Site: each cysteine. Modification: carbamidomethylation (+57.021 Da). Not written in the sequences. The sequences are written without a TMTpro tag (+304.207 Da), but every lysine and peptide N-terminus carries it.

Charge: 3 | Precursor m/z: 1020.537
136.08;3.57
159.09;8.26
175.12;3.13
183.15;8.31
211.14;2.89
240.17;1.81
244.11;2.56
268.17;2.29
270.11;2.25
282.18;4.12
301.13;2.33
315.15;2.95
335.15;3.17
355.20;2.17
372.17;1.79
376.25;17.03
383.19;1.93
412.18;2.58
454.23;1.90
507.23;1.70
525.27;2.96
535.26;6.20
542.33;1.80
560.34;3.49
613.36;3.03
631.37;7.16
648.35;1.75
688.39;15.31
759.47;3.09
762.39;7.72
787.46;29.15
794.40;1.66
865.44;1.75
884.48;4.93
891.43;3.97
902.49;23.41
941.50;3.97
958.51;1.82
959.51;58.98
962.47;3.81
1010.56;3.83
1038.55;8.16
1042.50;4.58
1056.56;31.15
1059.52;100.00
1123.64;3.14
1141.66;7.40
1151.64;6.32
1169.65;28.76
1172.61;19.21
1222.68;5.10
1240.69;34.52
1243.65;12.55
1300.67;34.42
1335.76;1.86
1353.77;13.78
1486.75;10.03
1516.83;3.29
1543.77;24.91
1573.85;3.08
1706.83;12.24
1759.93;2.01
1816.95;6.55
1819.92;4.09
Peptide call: APSAGVDGPLALYGWGALPAENISLCR (prob. 99%)
PTMs: only the fixed ones
Matched intensity: 97%
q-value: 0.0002
Protein: Protein bassoon (Bsn, O88778)
Organism: Rattus norvegicus
Measured neutral mass: 3058.589 Da
Order not shown by the fragments: P2-S3, S24-L25
Peak annotations:
ion	m/z
imm(Y)	136.08
imm(W)	159.09
y1	175.12
PL-CO internal	183.15
PL internal	211.14
GW internal	244.11
GPL internal	268.17
DGP internal	270.11
PLA internal	282.18
GWG internal	301.13
WGA internal	315.15
y2	335.15
GWGA internal	372.17
b1	376.25
DGPL internal	383.19
PAEN internal	412.18
PAENI internal	525.27
y4	535.26
b3-H2O	542.33
b3	560.34
b4-H2O	613.36
b4	631.37
y5	648.35
b5	688.39
a6	759.47
y6	762.39
b6	787.46
b7-H2O	884.48
y7	891.43
b7	902.49
b8-H2O	941.50
b8	959.51
y8	962.47
b9-H2O	1038.55
y9-NH3	1042.50
b9	1056.56
y9	1059.52
a10	1141.66
b10-H2O	1151.64
b10	1169.65
y10	1172.61
b11-H2O	1222.68
b11	1240.69
y11	1243.65
y12	1300.67
b12-H2O	1335.76
b12	1353.77
y13	1486.75
b13	1516.83
y14	1543.77
b14	1573.85
y15	1706.83
b15	1759.93
b16	1816.95
y16	1819.92

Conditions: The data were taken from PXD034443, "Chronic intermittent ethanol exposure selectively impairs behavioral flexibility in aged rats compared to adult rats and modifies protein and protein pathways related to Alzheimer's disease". The analysed material came from Rattus norvegicus. The sample: material: hippocampus; time: young adult (8 weeks old at start); tmt mix: ethanol gavage and water gavage rats; fraction: 8. The digesting enzyme was trypsin. The instrument in this experiment was Q Exactive HF.